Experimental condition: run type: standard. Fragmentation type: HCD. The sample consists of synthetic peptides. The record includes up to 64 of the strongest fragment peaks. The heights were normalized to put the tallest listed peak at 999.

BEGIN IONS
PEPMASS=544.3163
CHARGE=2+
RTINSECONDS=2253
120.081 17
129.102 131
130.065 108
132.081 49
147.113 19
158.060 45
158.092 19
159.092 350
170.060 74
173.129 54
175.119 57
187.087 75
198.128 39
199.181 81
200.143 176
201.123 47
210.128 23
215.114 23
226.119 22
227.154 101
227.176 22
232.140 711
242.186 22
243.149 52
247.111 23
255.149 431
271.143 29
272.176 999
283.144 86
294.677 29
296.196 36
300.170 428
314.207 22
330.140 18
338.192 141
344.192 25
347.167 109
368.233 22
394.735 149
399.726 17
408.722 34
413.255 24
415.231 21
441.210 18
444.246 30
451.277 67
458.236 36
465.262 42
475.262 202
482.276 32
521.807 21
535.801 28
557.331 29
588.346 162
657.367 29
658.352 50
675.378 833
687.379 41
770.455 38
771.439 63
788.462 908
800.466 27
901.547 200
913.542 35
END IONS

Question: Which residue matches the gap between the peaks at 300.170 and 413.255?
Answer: Observed 113.085, residue mass 113.084, matched to leucine or isoleucine (L/I).

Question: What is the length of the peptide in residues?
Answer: Peptide length = 9 residues.

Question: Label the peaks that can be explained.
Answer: y1 +R (175.119) | y2 +G (232.140) | y3 +D (347.167) | y4 +K (475.262) | y5 +I (588.346) | y5 2+ (294.677) | y6 +S (675.378) | y6 2+ (338.192) | y7 +I (788.462) | y7 2+ (394.735) | y8 +L (901.547) | y8 2+ (451.277) | b2 +WL (300.170) | b3 +I (413.255) | y1-NH3 (158.092) | y2-NH3 (215.114) | y3-NH3 (330.140) | y4-NH3 (458.236) | y6-H2O (657.367) | y6-NH3 (658.352) | y7-H2O (770.455) | y7-NH3 (771.439) | b4-H2O (482.276) | a2 (272.176) | prec-NH3 2+ (535.801) | internal-IS-CO (173.129) | internal-LI-CO (199.181) | internal-IS (201.123) | internal-LI (227.176) | internal-IK (242.186) | internal-LIS-H2O (296.196) | internal-LIS (314.207) | internal-SIKD (444.246) | imm. W (159.092)

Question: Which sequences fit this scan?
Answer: WLISIKDGR [99%]

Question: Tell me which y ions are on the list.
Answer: y1, y2, y3, y4, y5, y6, y7 and y8.

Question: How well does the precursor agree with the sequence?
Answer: The error is -0.5 ppm relative to the theoretical m/z of 544.3166.

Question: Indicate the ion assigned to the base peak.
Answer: The annotation at m/z 272.176 is a2, which stands for the first 2 residues (WL), charge 1+, minus CO.

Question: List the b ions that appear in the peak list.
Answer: b2 and b3.